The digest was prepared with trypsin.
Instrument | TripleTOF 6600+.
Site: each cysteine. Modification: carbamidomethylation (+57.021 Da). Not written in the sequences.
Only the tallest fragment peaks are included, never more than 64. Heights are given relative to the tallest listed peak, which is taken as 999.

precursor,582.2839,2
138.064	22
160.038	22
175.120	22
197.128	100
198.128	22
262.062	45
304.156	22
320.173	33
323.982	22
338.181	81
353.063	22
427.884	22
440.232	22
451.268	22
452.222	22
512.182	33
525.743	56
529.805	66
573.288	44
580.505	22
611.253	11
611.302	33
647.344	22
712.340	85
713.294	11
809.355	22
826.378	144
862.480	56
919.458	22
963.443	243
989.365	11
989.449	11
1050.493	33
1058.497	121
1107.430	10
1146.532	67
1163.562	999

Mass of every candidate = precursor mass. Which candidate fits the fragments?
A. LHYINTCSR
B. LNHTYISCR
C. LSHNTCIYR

C, that is, LSHNTCIYR. b and y ions matched to peaks: 4 for A, 4 for B and 12 for C.

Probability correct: 99%
Peak identities: 175.120 = y1, 451.268 = y3, 611.302 = y4, 712.340 = y5, 963.443 = y7, 1050.493 = y8, 525.743 = y8++, 338.181 = b3, 452.222 = b4, 713.294 = b6, 826.378 = b7, 989.449 = b8, 320.173 = b3-H2O, 809.355 = b7-NH3, 573.288 = precursor-H2O++, 1163.562 = precursor